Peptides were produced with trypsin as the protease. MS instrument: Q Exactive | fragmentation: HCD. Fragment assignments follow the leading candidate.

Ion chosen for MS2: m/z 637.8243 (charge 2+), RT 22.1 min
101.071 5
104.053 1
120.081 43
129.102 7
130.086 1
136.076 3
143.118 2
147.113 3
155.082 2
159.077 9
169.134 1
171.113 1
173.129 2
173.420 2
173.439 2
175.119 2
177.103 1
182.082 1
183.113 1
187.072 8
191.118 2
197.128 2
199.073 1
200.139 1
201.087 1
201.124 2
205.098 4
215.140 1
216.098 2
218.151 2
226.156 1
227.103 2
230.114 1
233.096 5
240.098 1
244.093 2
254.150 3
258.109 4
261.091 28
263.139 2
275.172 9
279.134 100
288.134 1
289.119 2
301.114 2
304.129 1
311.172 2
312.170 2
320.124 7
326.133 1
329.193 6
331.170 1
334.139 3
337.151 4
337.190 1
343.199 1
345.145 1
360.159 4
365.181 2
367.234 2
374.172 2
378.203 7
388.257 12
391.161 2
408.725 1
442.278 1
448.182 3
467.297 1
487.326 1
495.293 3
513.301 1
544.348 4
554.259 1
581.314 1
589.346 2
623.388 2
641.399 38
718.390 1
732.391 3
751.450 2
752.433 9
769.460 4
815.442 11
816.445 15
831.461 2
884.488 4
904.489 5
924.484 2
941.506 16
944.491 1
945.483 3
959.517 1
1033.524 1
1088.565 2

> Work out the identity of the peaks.
- 147.113: y1
- 218.151: y2
- 275.172: y3
- 388.257: y4
- 487.326: y5
- 544.348: y6
- 641.399: y7
- 769.460: y8
- 884.488: y9
- 941.506: y10
- 1088.565: y11
- 187.072: b2
- 334.139: b3
- 391.161: b4
- 129.102: y1-H2O
- 130.086: y1-NH3
- 200.139: y2-H2O
- 201.124: y2-NH3
- 752.433: y8-NH3
- 924.484: y10-NH3
- 159.077: a2
- 254.150: internal PGV
- 301.114: internal GDQ
- 320.124: internal FGD
- 367.234: internal PGVL
- 448.182: internal FGDQ
- 495.293: internal PGVLGA
- 101.071: imm Q
- 120.081: imm F

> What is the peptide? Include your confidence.
#1 DAFGDQPGVLGAK, 0.99

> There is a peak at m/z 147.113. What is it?
Identity of m/z 147.113: y1 - the last residue (K), charge 1+.